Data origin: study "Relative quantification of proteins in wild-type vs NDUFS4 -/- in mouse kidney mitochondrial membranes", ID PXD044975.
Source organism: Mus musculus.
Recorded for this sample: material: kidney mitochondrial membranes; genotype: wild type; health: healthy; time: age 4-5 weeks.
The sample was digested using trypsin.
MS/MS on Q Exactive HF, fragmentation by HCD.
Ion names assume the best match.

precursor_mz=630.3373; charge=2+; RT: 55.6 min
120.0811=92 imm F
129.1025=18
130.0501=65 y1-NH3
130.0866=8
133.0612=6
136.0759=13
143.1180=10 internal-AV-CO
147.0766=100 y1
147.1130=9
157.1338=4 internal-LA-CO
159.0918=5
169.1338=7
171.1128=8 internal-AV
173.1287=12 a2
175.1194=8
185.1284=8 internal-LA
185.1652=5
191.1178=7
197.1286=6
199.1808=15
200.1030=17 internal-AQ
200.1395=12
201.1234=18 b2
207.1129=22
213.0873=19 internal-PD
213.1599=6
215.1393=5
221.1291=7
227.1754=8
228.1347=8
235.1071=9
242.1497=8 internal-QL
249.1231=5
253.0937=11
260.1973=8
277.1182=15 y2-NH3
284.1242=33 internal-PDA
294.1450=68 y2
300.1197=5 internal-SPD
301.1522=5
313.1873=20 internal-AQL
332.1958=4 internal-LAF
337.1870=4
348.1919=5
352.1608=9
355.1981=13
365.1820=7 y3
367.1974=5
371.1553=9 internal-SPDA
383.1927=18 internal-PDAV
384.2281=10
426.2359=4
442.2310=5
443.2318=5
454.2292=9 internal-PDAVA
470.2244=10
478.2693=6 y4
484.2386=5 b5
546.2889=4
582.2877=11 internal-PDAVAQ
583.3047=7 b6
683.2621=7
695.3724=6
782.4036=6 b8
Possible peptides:
1. LSPDAVAQLAFQ (confident)
PTMs: none | Precursor mass error: +3.4 ppm | Explained intensity: 66% | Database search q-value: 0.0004 | Protein match: Carnitine O-palmitoyltransferase 2, mitochondrial (Cpt2, P52825) | Position in protein: 461-472 | Organism: Mus musculus | Neutral mass: 1258.660 Da | Specificity: one end was not made by the enzyme | Order not fixed by the main ion series: L1-S2, P3-A5, A7-Q8